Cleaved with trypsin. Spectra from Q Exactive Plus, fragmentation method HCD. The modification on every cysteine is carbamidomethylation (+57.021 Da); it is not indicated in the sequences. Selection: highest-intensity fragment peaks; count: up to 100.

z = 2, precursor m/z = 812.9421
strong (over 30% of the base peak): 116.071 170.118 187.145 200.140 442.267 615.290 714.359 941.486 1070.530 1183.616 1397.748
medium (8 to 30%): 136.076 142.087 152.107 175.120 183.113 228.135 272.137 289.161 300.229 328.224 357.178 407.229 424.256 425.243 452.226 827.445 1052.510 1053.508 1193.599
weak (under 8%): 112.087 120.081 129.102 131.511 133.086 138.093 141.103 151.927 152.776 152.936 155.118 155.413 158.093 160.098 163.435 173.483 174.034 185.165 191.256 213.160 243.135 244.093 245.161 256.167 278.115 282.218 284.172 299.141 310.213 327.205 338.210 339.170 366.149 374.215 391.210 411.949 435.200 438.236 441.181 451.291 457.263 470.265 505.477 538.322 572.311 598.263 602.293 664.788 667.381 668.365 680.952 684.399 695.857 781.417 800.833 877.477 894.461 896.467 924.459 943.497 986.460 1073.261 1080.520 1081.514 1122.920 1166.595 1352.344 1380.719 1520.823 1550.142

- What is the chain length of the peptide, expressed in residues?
  12 amino acid residues.

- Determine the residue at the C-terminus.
  Arginine, R.

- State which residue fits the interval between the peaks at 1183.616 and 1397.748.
  For a gap of 214.132, the match is lysine (K) with hydroxyisobutyrylation, with residue mass 214.132.

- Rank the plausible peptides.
  NLK[hydroxyisobutyryl]LENLVYYNR
Probability: 0.90
Alternative assignments: none close

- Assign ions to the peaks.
  112.087: R-NH3 immonium; 136.076: Y immonium; 158.093: y1-NH3; 175.120: y1; 185.165: LV-CO internal; 200.140: a2; 213.160: LV internal; 228.135: b2; 243.135: LE internal; 244.093: EN internal; 272.137: y2-NH3; 278.115: YN internal; 289.161: y2; 300.229: LK[hydroxyisobutyryl]-CO internal; 327.205: NLV internal; 328.224: LK[hydroxyisobutyryl] internal; 339.170: LEN-H2O internal; 357.178: LEN internal; 391.210: b6-NH3 2+; 424.256: b3-H2O; 425.243: b3-NH3; 435.200: y3-NH3; 441.181: YYN internal; 442.267: b3; 452.226: y3; 470.265: LENL internal; 538.322: b4-NH3; 598.263: y4-NH3; 615.290: y4; 684.399: b5; 714.359: y5; 781.417: b6-NH3; 827.445: y6; 924.459: y7-NH3; 941.486: y7; 1052.510: y8-H2O; 1053.508: y8-NH3; 1070.530: y8; 1166.595: y9-NH3; 1183.616: y9; 1380.719: y10-NH3; 1397.748: y10